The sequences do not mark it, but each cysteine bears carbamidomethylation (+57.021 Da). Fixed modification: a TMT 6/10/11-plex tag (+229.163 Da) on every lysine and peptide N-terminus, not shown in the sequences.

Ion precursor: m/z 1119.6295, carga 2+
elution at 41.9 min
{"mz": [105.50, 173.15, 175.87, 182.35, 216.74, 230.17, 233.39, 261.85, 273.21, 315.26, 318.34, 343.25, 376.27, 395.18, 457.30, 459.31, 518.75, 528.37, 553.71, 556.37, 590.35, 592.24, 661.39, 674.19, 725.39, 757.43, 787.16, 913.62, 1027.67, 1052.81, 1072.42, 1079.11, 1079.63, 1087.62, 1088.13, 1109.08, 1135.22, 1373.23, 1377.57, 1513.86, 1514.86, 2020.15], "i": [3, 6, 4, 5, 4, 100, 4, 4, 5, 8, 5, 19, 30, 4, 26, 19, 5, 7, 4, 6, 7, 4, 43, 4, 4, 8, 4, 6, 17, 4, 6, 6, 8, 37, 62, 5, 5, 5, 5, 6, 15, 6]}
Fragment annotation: y1 +K (376.27), y4 +AM(+15.99)M (725.39), b1 +L (343.25), b2 +N (457.30), b3 +V (556.37), b4 +K (913.62), b5 +N (1027.67), b9 (1513.86), b9^2 (757.43), y3-64 (590.35), y4-64 (661.39), a1 (315.26), a3 (528.37), p-64^2 (1087.62), intact tag (230.17), p-64^2 13C (1088.13)
Proposed peptides:
#1 LNVKNEELDAM(+15.99)MK, probability 55%
#2 LNVKNEELDAMM(+15.99)K, probability 45%

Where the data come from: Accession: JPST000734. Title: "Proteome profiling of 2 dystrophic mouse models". The sample derives from Mus musculus. Recorded for this sample: strain: C57BL/6 background; material: tibialis anterior muscle; health: mixed: healthy and Duchenne muscular dystrophy models; time: 16 weeks of age; multiplexed genotypes: wild type, mdx, mdx52 (3 mice each); fraction: IEF fraction 69. Cleaved with trypsin. These are HCD spectra acquired on Q Exactive.